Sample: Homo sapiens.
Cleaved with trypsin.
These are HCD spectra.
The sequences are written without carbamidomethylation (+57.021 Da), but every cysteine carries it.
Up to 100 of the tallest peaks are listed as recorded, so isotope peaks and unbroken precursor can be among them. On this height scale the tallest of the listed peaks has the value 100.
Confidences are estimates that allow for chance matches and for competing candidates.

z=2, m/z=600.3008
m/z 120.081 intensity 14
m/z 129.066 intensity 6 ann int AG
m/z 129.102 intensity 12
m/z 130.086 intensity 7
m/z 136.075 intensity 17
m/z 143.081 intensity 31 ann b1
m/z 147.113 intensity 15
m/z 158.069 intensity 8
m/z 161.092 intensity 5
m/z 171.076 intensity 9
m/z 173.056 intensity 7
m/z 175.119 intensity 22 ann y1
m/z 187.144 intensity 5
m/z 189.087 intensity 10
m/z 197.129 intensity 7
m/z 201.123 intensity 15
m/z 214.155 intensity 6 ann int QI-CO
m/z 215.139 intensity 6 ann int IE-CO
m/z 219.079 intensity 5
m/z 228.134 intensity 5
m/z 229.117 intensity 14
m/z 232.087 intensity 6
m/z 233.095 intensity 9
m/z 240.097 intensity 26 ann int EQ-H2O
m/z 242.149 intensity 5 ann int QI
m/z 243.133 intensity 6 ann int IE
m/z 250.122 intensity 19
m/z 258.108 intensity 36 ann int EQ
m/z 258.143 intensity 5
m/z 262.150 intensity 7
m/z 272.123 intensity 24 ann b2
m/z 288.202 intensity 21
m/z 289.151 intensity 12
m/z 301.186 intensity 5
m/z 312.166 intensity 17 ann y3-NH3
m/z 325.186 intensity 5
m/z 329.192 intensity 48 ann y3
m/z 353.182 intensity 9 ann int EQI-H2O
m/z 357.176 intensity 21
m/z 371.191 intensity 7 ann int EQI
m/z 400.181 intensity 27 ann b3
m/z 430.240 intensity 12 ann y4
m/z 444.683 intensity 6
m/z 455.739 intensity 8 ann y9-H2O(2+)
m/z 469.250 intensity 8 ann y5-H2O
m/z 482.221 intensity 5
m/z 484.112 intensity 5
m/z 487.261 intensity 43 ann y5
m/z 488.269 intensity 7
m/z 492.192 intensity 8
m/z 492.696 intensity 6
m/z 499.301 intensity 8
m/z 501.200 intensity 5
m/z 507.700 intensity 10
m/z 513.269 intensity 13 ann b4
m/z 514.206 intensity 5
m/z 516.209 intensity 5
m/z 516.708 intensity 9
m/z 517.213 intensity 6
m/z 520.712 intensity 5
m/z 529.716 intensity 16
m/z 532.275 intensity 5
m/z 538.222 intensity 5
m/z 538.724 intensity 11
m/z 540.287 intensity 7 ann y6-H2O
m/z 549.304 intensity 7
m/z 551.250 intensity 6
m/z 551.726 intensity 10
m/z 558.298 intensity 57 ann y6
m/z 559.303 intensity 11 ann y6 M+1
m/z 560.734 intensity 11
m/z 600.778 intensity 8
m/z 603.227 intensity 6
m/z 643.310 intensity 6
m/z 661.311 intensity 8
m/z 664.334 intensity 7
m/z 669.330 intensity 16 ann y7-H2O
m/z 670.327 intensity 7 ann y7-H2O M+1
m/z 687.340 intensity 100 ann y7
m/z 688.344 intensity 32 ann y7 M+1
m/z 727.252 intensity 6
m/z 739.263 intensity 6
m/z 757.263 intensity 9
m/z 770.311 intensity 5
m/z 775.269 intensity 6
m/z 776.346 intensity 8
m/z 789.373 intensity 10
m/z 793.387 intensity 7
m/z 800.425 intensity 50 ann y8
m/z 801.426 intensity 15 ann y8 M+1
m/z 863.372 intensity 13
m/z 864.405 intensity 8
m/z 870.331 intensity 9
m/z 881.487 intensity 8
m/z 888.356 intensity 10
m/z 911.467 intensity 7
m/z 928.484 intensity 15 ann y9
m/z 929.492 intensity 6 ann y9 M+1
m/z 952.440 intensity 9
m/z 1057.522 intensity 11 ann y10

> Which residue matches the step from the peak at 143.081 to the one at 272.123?
Observed 129.042, residue mass 129.043, matched to glutamate (E).

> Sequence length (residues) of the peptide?
Peptide length = 11 residues.

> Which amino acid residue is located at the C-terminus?
Arginine, written R.

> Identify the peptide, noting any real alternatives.
[Carbamyl]-VEQIEAGTPGR
Probability: 99%
Close rivals: nothing close

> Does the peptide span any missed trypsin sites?
The peptide contains none.

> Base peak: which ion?
m/z 687.340 represents y7, namely the last 7 residues (EAGTPGR), charge 1+.

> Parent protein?
Thioredoxin reductase 1, cytoplasmic (TXNRD1, Q16881), residues 406 to 416.

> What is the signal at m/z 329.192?
The annotation at m/z 329.192 is y3, which stands for the last 3 residues (PGR), charge 1+.